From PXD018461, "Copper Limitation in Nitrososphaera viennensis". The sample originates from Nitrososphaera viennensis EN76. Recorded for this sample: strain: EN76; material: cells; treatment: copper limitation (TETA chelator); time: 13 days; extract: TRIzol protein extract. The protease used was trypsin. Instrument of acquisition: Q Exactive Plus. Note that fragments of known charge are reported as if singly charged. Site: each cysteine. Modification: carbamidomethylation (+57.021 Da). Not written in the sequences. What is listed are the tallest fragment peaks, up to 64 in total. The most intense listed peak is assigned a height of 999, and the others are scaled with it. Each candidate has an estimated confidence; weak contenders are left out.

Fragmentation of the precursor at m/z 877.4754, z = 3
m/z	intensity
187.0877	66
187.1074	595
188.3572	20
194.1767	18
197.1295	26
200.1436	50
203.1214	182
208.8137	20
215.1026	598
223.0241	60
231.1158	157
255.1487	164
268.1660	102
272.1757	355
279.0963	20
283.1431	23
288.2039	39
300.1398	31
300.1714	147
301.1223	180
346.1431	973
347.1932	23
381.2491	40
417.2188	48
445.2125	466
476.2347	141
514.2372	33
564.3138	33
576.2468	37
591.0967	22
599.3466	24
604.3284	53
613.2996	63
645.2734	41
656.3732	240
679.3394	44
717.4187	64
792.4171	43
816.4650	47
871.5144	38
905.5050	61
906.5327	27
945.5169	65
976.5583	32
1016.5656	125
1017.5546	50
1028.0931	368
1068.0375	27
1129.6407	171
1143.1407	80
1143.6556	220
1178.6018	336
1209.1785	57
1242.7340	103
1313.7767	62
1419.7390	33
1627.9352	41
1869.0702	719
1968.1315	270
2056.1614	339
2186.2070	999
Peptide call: DVMVMSVGALADKALLAEVLKEAEK
Probability correct: 0.99
Not ruled out: none
Modifications: none; Molecular formula: C115H200N28O37S2; Calculated mass: 2629.4071 Da; Explained intensity: 67%; Observed mass: 2629.404 Da; Residues the ladder does not order: D1-V2, A9-L10, A11-K13, E18-V19, A23-K25
Ion assignments: y3 = 347.1932, y4 = 476.2347, y5 = 604.3284, y6 = 717.4187, y8 = 945.5169, y9 = 1016.5656, y10 = 1129.6407, y11 = 1242.7340, y12 = 1313.7767, y15 = 1627.9352, y17^2 = 906.5327, y18 = 1869.0702, y19 = 1968.1315, y20^2 = 1028.0931, y21 = 2186.2070, y22^2 = 1143.1407, b2 = 215.1026, b3 = 346.1431, b4 = 445.2125, b5 = 576.2468, b6-18 = 645.2734, a2 = 187.1074, a4 = 417.2188, int VM-28 = 203.1214, int VM = 231.1158